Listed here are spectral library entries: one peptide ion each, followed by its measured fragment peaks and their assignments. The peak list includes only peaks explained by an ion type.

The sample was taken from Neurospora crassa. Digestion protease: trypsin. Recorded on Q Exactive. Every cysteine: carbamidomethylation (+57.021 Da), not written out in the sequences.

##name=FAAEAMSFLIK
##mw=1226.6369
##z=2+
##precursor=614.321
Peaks
{102.055, 38} imm. E
{120.081, 1000} imm. F
{129.103, 379} y1-H2O
{130.087, 225} y1-NH3
{147.113, 447} y1
{191.118, 355} a2
{219.114, 246} b2
{260.197, 137} y2
{272.125, 62} int. AAE
{343.162, 190} int. AAEA
{348.193, 66} int. SFL
{520.349, 124} y4
{607.386, 64} y5
{809.456, 35} y7
{938.493, 60} y8
{1009.543, 33} y9
P(correct): 90%

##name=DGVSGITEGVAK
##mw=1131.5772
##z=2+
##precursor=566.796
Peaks
{102.055, 67} imm. E
{129.103, 773} y1-H2O
{130.087, 155} y1-NH3
{147.113, 190} y1
{173.056, 255} b2
{201.124, 1000} y2-NH3
{218.151, 287} y2
{244.132, 211} a3
{272.125, 183} b3
{288.120, 142} int. TEG
{317.219, 62} y3
{374.246, 105} y4
{503.282, 117} y5
{604.330, 279} y6
{774.433, 149} y8
{861.471, 442} y9
P(correct): 99%

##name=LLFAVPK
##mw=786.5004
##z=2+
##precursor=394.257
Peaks
{101.108, 26} imm. K
{120.081, 178} imm. F
{129.103, 139} y1-H2O
{130.086, 27} y1-NH3
{147.113, 114} y1
{191.118, 51} int. FA-CO
{199.181, 460} a2
{219.113, 151} int. FA
{226.156, 184} y2-H2O
{227.139, 13} y2-NH3
{227.176, 94} b2
{233.164, 31} int. LF-CO
{244.166, 1000} y2
{261.161, 60} int. LF
{318.182, 13} int. FAV
{332.198, 109} int. LFA
{343.236, 61} y3
{414.272, 41} y4
{561.342, 107} y5
{674.420, 13} y6
P(correct): 99%

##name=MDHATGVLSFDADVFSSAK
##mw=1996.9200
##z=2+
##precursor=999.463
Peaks
{110.072, 967} imm. H
{120.081, 380} imm. F
{129.103, 323} y1-H2O
{130.087, 104} y1-NH3
{147.113, 273} y1
{181.109, 76} int. HA-CO
{201.124, 114} y2-NH3
{209.104, 443} int. HA
{218.150, 144} y2
{235.108, 96} int. SF
{253.095, 134} int. DH
{263.104, 100} int. FD
{302.099, 81} int. DAD
{305.182, 184} y3
{310.152, 44} int. HAT
{324.130, 106} int. DHA
{350.136, 43} int. SFD
{366.124, 378} b3-H2O
{384.135, 1000} b3
{392.216, 331} y4
{427.178, 204} a4
{437.161, 105} b4-H2O
{449.166, 78} int. FDAD
{455.171, 360} b4
{538.208, 124} b5-H2O
{539.285, 383} y5
{556.215, 139} b5
{595.229, 199} b6-H2O
{613.242, 223} b6
{638.354, 214} y6
{684.316, 176} a7
{694.292, 120} b7-H2O
{712.306, 276} b7
{753.371, 77} y7
{824.421, 148} y8
{825.404, 164} b8
{894.400, 72} b9-H2O
{1086.505, 44} y10
{1173.550, 155} y11
{1174.528, 124} b11
{1286.634, 133} y12
{1442.690, 83} y14
{1543.748, 41} y15
P(correct): 99%

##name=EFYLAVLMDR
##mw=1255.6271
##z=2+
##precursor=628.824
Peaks
{120.081, 362} imm. F
{136.076, 1000} imm. Y
{143.118, 47} int. AV-CO
{157.134, 54} int. LA-CO
{158.092, 51} y1-NH3
{171.113, 76} int. AV
{175.120, 444} y1
{185.129, 109} int. LA
{185.165, 64} int. VL-CO
{213.161, 47} int. VL
{249.124, 494} a2
{249.161, 165} int. YL-CO
{259.109, 92} b2-H2O
{273.120, 72} y2-NH3
{277.119, 227} b2
{277.155, 105} int. YL
{284.198, 92} int. LAV
{404.160, 68} y3-NH3
{412.186, 44} a3
{421.187, 92} y3
{422.173, 135} b3-H2O
{534.272, 217} y4
{633.340, 267} y5
{704.378, 501} y6
{817.464, 233} y7
{980.526, 172} y8
P(correct): 99%